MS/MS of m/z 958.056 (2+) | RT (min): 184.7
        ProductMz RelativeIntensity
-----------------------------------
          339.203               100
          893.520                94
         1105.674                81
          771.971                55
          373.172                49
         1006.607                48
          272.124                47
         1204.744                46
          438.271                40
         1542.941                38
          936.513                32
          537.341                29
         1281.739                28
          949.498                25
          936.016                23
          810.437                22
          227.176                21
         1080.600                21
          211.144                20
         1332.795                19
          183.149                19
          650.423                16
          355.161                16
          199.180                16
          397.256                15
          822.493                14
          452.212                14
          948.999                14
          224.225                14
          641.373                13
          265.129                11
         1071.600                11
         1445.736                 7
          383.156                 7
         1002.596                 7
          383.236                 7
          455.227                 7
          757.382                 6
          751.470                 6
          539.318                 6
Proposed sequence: [Carbamyl]-DITPLQVVLPNTALHLK (0.99)
PTMs: carbamylation on the N-terminus | Cleavages seen: 8 of 16 | Stretches of unproven order: D1-I2, P4-L5, P10-L14, H15-K17
Explained peaks:
183.149: internal PL-CO
211.144: internal PL
272.124: b2+
339.203: internal PLQ
355.161: b3-H2O+
373.172: b3+
397.256: y3+
438.271: internal PLQV
452.212: b4-H2O+
537.341: internal PLQVV
650.423: internal PLQVVL
771.971: y14++
810.437: b7+
822.493: y15++
893.520: y8+
1006.607: y9+
1105.674: y10+
1204.744: y11+
1332.795: y12+
1542.941: y14+

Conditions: Material from Homo sapiens was analysed. Proteolysis was carried out with trypsin. Fragmented by HCD.